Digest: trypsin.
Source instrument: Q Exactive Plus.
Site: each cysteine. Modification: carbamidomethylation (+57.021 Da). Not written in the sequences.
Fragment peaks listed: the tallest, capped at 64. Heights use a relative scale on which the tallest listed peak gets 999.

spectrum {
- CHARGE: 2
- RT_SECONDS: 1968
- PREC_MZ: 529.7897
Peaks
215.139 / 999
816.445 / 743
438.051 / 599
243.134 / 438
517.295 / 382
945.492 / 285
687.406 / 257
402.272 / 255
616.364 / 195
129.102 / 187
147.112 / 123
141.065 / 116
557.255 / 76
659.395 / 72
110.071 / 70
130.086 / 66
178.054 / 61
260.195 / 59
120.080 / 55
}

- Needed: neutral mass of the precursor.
  1057.565 Da, from (m/z − 1.00728) × 2.

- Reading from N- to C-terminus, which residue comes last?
  Lysine, i.e. K.

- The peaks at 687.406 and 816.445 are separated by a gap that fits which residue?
  The gap equals 129.039 and corresponds to glutamate (E), which has a residue mass of 129.043.

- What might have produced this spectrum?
  * IEEAVDAAIK 99%

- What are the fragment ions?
  129.102: y1-H2O
130.086: y1-NH3
147.112: y1
215.139: a2
243.134: b2
260.195: y2
402.272: y4
517.295: y5
616.364: y6
687.406: y7
816.445: y8
945.492: y9